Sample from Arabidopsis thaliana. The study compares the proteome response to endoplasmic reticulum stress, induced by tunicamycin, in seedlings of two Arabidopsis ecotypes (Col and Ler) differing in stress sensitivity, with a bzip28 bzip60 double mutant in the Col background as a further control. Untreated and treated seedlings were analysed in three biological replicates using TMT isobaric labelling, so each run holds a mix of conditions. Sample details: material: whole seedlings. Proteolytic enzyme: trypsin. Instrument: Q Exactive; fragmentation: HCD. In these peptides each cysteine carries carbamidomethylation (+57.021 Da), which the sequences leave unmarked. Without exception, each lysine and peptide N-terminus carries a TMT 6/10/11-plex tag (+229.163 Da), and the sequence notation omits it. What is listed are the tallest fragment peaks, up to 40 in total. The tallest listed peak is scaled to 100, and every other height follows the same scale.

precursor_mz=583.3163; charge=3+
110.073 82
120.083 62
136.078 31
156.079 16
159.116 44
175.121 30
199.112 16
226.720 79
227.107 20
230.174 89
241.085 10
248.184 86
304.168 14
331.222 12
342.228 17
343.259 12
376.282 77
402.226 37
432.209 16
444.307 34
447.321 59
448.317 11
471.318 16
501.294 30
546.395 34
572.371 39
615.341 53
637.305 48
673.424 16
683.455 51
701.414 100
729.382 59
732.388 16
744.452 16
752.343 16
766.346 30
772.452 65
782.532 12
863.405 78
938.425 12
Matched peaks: 701.414 -> b4; 230.174 -> whole tag; 863.405 -> y7; 772.452 -> b5; 120.083 -> immonium F; 637.305 -> y5; 572.371 -> b3; 444.307 -> b2; 175.121 -> y1; 766.346 -> y6; 432.209 -> y7^2+; 673.424 -> a4; 744.452 -> a5; 304.168 -> y2; 331.222 -> b1
Top hit: TIQEALPEGFEER
ID confidence: 99%
Could also be: none in contention
PTMs: only the fixed ones; Elemental formula: C74[13C]4H123N18[15N]O26; Error: +16.0 ppm; Share of listed intensity explained: 42%; Backbone bonds with an ion: 10 of 12; Order taken from the database: G9-E11